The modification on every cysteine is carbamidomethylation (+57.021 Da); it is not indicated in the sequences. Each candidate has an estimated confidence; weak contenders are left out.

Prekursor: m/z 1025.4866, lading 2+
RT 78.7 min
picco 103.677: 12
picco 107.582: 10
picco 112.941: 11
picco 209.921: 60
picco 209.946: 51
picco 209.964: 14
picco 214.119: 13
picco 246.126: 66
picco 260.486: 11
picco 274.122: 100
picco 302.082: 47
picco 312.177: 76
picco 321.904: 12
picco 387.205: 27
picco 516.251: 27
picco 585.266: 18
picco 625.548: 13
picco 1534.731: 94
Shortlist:
1. CILEPAEGGVYYLSADHR, 90%
Chemical formula: C90H136N24O29S | Theoretical neutral mass: 2048.9626 Da | Precursor error: -1.9 ppm | Source protein: Probable protein phosphatase 2C 12 (At1g47380, Q9FX08) | Residues: 151-168 | Protein's organism: Arabidopsis thaliana | Measured neutral mass: 2048.959 Da
Explained peaks:
picco 103.677: 12 "unknown"
picco 107.582: 10 "unknown"
picco 112.941: 11 "unknown"
picco 209.921: 60 "unknown"
picco 209.946: 51 "unknown"
picco 209.964: 14 "unknown"
picco 214.119: 13 "int. GGV"
picco 246.126: 66 "a2"
picco 260.486: 11 "unknown"
picco 274.122: 100 "b2"
picco 302.082: 47 "unknown"
picco 312.177: 76 "y2"
picco 321.904: 12 "unknown"
picco 387.205: 27 "b3"
picco 516.251: 27 "b4"
picco 585.266: 18 "y5"
picco 625.548: 13 "unknown"
picco 1534.731: 94 "y14"

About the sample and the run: The origin of the sample is Arabidopsis thaliana. The sample: strain: Columbia-0; genotype: wild type. Enzymatic digestion was performed using trypsin. Note that the data were acquired on Q Exactive HF with HCD fragmentation.